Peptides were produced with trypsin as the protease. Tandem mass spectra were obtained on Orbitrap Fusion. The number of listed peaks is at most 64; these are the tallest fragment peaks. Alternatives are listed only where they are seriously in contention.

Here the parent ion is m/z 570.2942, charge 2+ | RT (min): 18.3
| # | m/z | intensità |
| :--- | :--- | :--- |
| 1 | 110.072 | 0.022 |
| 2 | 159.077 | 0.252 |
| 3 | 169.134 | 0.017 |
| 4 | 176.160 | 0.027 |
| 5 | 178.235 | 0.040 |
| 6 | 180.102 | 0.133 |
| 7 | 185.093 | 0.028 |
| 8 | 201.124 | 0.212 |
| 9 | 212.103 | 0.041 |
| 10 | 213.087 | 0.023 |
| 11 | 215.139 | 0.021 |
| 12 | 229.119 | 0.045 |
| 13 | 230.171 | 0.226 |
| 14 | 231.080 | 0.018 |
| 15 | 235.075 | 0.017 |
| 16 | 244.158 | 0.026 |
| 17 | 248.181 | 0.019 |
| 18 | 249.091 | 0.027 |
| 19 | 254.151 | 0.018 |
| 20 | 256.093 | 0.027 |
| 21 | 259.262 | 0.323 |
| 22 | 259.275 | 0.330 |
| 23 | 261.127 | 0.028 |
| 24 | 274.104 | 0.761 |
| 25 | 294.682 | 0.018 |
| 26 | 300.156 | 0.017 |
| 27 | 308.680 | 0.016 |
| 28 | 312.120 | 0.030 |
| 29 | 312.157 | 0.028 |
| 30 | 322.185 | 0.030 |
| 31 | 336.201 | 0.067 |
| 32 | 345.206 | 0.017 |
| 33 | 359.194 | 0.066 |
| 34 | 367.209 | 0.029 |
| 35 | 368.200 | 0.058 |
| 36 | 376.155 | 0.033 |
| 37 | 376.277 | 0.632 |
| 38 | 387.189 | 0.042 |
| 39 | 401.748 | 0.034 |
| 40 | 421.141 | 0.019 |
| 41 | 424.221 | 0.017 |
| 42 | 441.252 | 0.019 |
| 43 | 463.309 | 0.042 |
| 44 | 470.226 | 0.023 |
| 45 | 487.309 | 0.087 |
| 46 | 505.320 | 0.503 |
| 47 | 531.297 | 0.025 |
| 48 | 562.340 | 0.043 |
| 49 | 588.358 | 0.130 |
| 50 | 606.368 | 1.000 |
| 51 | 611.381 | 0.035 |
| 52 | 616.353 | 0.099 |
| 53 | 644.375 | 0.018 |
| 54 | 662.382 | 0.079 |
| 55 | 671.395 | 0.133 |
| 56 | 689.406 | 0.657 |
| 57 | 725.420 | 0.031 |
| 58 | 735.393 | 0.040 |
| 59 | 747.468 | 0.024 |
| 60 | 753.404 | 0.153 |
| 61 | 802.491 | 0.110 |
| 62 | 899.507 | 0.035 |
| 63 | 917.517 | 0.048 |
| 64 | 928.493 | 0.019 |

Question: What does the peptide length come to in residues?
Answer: Peptide length = 8 residues.

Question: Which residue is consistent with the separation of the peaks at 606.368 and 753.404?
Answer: The spacing comes out at 147.036. That corresponds to methionine (M) with oxidation, residue mass 147.035.

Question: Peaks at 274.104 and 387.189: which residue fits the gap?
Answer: Gap 113.085: leucine or isoleucine (L/I), residue mass 113.084.

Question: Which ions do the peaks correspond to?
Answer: 376.277: y1, 505.320: y2, 606.368: y3, 753.404: y4, 159.077: b2, 274.104: b3, 387.189: b4, 487.309: y2-H2O, 588.358: y3-H2O, 689.406: y4-CH4SO, 735.393: y4-H2O, 368.200: y4-H2O++, 802.491: y5-CH4SO, 917.517: y6-CH4SO, 256.093: b3-H2O, 470.226: b5-CH4SO, 359.194: a4, 201.124: int DL-CO, 229.119: int DL, 231.080: int M(+15.99)T-H2O, 249.091: int M(+15.99)T, 261.127: int LM(+15.99), 300.156: int ADL, 376.155: int DLM(+15.99), 230.171: intact tag

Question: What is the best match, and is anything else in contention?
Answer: SADLM(+15.99)TEK(+229.16)
Conf.: high

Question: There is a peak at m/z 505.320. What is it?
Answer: The identity of the m/z 505.320 peak is y2: the last 2 residues (EK), charge 1+.

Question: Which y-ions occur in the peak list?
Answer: y1, y2, y3 and y4.

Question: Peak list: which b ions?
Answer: b2, b3 and b4.